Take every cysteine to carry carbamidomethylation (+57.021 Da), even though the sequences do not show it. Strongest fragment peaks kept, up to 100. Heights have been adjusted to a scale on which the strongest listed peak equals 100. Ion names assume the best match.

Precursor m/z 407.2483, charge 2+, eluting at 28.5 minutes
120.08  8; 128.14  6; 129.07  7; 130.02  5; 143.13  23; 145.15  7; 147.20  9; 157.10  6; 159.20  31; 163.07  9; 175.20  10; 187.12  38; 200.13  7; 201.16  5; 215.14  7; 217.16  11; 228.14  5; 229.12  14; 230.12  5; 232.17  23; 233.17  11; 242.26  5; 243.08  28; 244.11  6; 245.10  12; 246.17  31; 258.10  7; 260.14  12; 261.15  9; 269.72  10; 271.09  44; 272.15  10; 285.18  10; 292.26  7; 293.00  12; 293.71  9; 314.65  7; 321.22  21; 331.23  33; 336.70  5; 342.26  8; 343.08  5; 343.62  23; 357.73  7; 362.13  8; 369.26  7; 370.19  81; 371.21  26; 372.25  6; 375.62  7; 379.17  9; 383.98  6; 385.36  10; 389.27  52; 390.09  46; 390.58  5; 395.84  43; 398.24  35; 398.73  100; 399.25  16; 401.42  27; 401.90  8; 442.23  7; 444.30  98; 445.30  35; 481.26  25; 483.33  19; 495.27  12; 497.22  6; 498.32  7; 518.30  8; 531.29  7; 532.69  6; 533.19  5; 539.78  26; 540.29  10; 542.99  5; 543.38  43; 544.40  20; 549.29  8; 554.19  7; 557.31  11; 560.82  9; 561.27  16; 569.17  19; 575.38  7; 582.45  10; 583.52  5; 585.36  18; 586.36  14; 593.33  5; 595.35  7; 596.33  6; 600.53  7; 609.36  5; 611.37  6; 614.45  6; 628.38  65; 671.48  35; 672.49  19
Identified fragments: 175.20 -> y1 | 232.17 -> y2 | 331.23 -> y3 | 444.30 -> y4 | 543.38 -> y5 | 614.45 -> y6 | 671.48 -> y7 | 143.13 -> b2 | 200.13 -> b3 | 271.09 -> b4 | 370.19 -> b5 | 483.33 -> b6 | 582.45 -> b7 | 157.10 -> y1-H2O | 215.14 -> y2-NH3 | 342.26 -> a5 | 398.24 -> prec-H2O++ | 371.21 -> b5 isotope | 445.30 -> y4 isotope | 544.40 -> y5 isotope | 583.52 -> b7 isotope | 672.49 -> y7 isotope
Best hit: AAGAVIVGR
Conf.: 99%
Other contenders: nothing close
Cleavages seen: 7 of 8; From protein: Amidase domain-containing protein (AB1Y20_001665, A0AB34KBI7); Residues: 137-145; Observed mass: 812.482 Da; Stretches of unproven order: none

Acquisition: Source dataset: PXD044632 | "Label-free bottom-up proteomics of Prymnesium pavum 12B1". This one is from Prymnesium parvum. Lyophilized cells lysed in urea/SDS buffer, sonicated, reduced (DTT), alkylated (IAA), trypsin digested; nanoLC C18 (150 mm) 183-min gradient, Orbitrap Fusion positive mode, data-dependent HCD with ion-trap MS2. The sample: strain: 12B1; material: lyophilized cell pellet; extract: tryptic peptides (urea/SDS lysate). The protease here was trypsin. Setup: Orbitrap Fusion, CID. The fragment scans are low resolution (about ±0.5 m/z).